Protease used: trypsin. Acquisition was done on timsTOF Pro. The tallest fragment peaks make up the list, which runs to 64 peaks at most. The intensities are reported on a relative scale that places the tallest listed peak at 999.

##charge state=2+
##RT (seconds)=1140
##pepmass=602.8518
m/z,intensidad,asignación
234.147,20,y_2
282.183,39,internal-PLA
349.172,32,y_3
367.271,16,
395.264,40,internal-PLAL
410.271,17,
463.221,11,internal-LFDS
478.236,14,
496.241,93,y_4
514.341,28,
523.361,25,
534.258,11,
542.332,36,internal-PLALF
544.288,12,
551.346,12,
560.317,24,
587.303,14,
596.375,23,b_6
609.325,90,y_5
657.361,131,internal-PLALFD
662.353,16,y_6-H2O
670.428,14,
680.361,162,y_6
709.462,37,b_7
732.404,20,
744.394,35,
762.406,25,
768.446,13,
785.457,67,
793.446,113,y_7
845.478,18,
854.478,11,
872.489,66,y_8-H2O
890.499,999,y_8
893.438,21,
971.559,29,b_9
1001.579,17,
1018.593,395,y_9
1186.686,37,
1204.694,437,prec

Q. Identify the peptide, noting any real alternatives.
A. SVKPLALFDSK (prob. 0.99)

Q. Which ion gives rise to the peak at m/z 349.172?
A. Ion y_3 is the peak at m/z 349.172: the last 3 residues (DSK), charge 1+.

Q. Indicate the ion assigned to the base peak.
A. The peak at m/z 890.499 belongs to y_8, i.e. the last 8 residues (PLALFDSK), charge 1+.

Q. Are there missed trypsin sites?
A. None were missed.

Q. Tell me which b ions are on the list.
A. b6, b7 and b9.